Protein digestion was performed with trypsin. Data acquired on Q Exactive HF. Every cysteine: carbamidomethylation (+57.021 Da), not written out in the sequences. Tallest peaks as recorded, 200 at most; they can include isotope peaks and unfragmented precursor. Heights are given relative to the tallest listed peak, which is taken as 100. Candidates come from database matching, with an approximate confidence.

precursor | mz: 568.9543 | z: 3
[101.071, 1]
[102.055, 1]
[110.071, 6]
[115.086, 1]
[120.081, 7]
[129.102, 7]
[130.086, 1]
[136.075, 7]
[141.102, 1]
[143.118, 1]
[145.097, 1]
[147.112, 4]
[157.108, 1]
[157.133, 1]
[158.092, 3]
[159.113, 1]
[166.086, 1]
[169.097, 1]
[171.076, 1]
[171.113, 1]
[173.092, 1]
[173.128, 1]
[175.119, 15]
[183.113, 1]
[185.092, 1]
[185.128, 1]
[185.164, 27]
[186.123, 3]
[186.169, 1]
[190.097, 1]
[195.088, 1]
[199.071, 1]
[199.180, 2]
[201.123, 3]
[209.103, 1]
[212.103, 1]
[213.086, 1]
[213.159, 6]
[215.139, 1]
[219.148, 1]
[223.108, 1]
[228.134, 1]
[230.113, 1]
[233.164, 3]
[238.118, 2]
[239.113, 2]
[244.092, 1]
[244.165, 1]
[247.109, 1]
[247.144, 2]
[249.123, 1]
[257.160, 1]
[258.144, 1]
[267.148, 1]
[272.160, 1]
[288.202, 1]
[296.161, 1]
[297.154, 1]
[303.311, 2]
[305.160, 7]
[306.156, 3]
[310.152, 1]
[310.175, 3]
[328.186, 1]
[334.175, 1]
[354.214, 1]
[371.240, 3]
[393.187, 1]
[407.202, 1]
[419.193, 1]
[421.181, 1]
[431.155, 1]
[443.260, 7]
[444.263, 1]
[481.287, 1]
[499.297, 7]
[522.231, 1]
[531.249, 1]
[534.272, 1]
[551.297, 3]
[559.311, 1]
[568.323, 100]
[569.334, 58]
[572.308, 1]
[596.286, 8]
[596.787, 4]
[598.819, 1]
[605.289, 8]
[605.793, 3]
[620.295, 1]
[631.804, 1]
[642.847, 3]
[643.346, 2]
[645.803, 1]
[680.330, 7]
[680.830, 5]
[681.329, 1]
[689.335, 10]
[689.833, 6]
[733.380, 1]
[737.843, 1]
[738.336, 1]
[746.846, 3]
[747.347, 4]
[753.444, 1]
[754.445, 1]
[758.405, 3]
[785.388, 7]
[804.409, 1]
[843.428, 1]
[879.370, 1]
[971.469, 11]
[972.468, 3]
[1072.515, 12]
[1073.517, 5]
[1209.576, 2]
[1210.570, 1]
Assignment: VIDPAHTWGNDQPVR (0.99)
Modified residues: none
Formula: C75H113N23O23
Theoretical neutral mass: 1703.8380 Da
Matched intensity: 42%
Bond coverage: 9 of 14
Order not fixed by the main ion series: V1-I2, P4-A5, G9-D11, P13-V14
Marked peaks:
185.164  a2
175.119  y1
1072.515  y9
971.469  y8
689.335  y12++
596.286  y10-H2O++
605.289  y10++
499.297  y4
785.388  y7
680.330  y12-H2O++
110.071  imm. H
213.159  b2
689.833  y12++ M+1
1073.517  y9 M+1
680.830  y12-H2O++ M+1
747.347  y13++ M+1
596.787  y10-H2O++ M+1
371.240  y3
306.156  internal PAH
746.846  y13++
605.793  y10++ M+1
972.468  y8 M+1
310.175  b3-H2O
186.123  y3++
158.092  y1-NH3
239.113  internal HT
1209.576  y10
169.097  internal PA
185.092  internal DP-CO
421.181  internal DPAH
738.336  y13-NH3++
141.102  internal PA-CO
1210.570  y10 M+1
244.092  internal DQ
681.329  y12-H2O++ M+2
101.071  imm. Q
737.843  y13-H2O++
631.804  y11-H2O++
186.169  a2 M+1
213.086  internal DP
354.214  y3-NH3
328.186  b3
257.160  y2-NH3
407.202  internal PAHT
209.103  internal AH
481.287  y4-H2O
310.152  internal AHT
157.108  y1-H2O